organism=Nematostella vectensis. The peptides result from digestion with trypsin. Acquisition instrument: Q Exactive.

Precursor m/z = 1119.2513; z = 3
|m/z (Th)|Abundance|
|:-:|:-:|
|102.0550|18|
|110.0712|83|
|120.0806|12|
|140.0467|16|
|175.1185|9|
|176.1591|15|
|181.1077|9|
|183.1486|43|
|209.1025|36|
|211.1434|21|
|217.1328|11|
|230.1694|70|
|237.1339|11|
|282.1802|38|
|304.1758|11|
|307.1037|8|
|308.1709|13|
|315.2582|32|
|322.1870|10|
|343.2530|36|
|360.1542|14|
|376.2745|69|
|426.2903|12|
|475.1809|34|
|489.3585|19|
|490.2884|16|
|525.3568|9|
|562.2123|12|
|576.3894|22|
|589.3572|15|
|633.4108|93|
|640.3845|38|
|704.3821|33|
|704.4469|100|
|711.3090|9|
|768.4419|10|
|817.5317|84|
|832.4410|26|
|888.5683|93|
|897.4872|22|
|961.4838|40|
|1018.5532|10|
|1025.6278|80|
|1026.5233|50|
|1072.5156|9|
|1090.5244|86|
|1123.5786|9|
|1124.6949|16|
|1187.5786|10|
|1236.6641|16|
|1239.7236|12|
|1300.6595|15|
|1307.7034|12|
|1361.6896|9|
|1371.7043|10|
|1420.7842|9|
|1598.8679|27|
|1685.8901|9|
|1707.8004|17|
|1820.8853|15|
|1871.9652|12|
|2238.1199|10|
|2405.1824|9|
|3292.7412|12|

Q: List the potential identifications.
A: [+229.1629]-IM[+15.9949]VDQEEPIALGESPFDDVHALAGSLK[+229.1629], 99%

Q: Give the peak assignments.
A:
ion	m/z
y1	376.2745
y2	489.3585
y3	576.3894
y4	633.4108
y5	704.4469
y6	817.5317
y7	888.5683
y8	1025.6278
y9	1124.6949
y10	1239.7236
y13	1598.8679
y14	1685.8901
y16	1871.9652
b1	343.2530
b2	490.2884
b3	589.3572
b4	704.3821
b5	832.4410
b6	961.4838
b7	1090.5244
b8	1187.5786
b9	1300.6595
b10	1371.7043
b2-CH4SO	426.2903
b3-CH4SO	525.3568
b4-CH4SO	640.3845
b5-CH4SO	768.4419
b6-CH4SO	897.4872
b7-CH4SO	1026.5233
b7-H2O	1072.5156
b8-CH4SO	1123.5786
b9-CH4SO	1236.6641
b10-CH4SO	1307.7034
b11-CH4SO	1420.7842
a1	315.2582
internal HA-CO	181.1077
internal PI-CO	183.1486
internal HA	209.1025
internal PI	211.1434
internal VH	237.1339
internal PIA	282.1802
internal VHA	308.1709
internal HAL	322.1870
internal PFD	360.1542
internal PFDD	475.1809
internal PFDDVH	711.3090
imm(E)	102.0550
imm(H)	110.0712
imm(F)	120.0806
cleaved tag	230.1694